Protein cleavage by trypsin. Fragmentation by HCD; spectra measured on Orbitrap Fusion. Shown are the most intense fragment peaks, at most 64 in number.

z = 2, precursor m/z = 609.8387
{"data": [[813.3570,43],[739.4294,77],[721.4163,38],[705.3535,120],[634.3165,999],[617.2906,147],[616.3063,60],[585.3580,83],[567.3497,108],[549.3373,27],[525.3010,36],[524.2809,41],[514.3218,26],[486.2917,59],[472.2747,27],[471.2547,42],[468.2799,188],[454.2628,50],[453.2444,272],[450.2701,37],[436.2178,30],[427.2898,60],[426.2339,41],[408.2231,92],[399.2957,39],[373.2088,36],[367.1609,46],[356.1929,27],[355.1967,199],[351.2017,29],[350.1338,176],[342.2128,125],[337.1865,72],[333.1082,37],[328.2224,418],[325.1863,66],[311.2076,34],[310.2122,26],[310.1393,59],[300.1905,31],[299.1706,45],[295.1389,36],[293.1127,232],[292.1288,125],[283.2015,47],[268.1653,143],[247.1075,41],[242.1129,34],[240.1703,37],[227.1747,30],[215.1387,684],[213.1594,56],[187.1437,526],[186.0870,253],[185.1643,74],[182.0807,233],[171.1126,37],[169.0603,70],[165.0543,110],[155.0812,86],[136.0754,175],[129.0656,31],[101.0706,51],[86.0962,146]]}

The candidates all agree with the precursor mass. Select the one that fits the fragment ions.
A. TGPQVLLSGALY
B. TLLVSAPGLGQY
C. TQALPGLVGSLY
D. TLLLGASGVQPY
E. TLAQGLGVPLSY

Choice B, TLLVSAPGLGQY. Matches among the b and y ions: 1 for A, 11 for B, 1 for C, 3 for D and 3 for E.

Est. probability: 99%
Peak identities: 86.0962 -> imm. L/I; 101.0706 -> imm. Q; 136.0754 -> imm. Y; 155.0812 -> internal PG; 171.1126 -> internal GL; 182.0807 -> y1; 185.1643 -> internal LV-CO; 186.0870 -> internal GQ; 187.1437 -> a2; 213.1594 -> internal LV; 215.1387 -> b2; 227.1747 -> internal LL; 268.1653 -> internal PGL; 292.1288 -> y2-H2O; 293.1127 -> y2-NH3; 299.1706 -> internal LGQ; 300.1905 -> internal LVS; 310.1393 -> y2; 310.2122 -> b3-H2O; 325.1863 -> internal PGLG; 328.2224 -> b3; 350.1338 -> y3-NH3; 355.1967 -> internal VSAP; 356.1929 -> internal GLGQ; 367.1609 -> y3; 399.2957 -> a4; 427.2898 -> b4; 453.2444 -> internal PGLGQ; 514.3218 -> b5; 567.3497 -> b6-H2O; 585.3580 -> b6; 617.2906 -> y6-NH3; 634.3165 -> y6; 705.3535 -> y7; 721.4163 -> b8-H2O; 739.4294 -> b8